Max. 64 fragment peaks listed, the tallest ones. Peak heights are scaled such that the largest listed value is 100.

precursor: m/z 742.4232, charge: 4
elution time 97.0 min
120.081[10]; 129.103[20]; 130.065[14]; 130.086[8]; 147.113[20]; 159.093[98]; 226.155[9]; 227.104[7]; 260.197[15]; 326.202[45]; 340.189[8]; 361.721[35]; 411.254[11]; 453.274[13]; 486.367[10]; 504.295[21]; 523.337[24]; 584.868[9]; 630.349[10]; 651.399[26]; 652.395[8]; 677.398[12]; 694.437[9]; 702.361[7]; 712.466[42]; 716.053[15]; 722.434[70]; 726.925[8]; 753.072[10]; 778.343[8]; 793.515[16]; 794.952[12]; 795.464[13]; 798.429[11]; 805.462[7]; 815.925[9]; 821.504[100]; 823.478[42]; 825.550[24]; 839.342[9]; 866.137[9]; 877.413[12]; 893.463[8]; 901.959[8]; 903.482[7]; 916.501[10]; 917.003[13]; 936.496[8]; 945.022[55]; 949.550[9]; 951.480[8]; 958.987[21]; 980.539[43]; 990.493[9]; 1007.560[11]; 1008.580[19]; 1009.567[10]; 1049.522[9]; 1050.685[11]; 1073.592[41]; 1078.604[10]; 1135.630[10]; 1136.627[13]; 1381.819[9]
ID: (+57.02)-RIPVQAVWAGWGHASENPKLPELLLK
Confidence: 45%
Alternatives: anything else 55%
Annotation: 129.103: y1-H2O, 130.086: y1-NH3, 147.113: y1, 159.093: imm W, 226.155: int. PK, 227.104: int. PE, 260.197: y2, 326.202: b5(2+), 340.189: int. LPE, 361.721: b6(2+), 411.254: b7(2+), 453.274: int. LPEL, 486.367: y4, 504.295: b8(2+), 523.337: b4, 630.349: y17(3+), 651.399: b5, 694.437: a6, 712.466: y6, 716.053: y19(3+), 722.434: b6, 794.952: y14(2+), 821.504: b7, 823.478: y15(2+), 825.550: y7, 901.959: b16(2+), 916.501: y16(2+), 917.003: y16(2+) isotope, 936.496: y17-NH3(2+), 945.022: y17(2+), 958.987: b17(2+), 980.539: y18(2+), 1050.685: y9, 1073.592: y19(2+), 1078.604: b9, 1135.630: b10, 1136.627: b10 isotope

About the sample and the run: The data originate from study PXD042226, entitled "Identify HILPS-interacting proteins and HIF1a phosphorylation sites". Organism: Homo sapiens. Sample details: material: RNA pull-down eluate; treatment: bait: biotinylated antisense HILPS RNA (control). The proteins had been digested by trypsin. Acquisition: HCD on Q Exactive.